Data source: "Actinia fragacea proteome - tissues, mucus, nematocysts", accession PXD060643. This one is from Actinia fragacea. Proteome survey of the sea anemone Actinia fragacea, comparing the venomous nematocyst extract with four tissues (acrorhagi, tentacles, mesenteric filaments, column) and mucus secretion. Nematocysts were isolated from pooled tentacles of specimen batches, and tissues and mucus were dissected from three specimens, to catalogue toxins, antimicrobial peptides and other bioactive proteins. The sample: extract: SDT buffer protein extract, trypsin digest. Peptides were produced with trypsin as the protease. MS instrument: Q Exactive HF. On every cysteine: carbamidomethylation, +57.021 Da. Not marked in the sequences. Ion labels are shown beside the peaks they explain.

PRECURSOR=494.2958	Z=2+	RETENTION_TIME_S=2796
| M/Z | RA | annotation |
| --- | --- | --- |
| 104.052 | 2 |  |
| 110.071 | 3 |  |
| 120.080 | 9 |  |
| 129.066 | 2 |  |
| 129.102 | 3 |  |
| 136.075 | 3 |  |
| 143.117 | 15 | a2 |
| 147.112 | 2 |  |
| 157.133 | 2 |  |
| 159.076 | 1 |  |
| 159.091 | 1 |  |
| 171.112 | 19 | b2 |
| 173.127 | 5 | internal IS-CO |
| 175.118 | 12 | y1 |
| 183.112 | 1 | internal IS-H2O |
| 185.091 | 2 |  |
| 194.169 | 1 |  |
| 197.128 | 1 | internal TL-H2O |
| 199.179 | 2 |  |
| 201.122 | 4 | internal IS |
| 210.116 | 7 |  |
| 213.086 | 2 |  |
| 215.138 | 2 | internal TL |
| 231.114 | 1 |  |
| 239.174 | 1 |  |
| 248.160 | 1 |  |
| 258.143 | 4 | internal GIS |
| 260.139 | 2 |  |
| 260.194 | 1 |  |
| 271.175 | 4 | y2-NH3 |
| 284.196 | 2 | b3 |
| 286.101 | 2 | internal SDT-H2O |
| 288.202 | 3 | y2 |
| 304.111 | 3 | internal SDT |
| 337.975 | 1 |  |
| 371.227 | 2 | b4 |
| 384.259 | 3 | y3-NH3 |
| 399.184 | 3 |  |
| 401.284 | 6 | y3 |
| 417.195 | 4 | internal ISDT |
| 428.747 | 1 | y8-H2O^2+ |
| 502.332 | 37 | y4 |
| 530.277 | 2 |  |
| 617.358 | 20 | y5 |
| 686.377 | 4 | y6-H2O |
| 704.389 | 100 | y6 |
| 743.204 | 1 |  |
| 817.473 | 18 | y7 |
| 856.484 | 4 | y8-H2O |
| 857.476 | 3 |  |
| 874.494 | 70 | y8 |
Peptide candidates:
1. LGISDTLIR - very high
Mods: none
Molecular formula: C43H78N12O14
Calculated monoisotopic mass: 986.5760 Da
Mass error: +1.0 ppm
Share of listed intensity explained: 86%
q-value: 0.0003
Protein match: cystathionine gamma-lyase (LOC116290948, A0A6P8HG42)
Order not shown by the fragments: none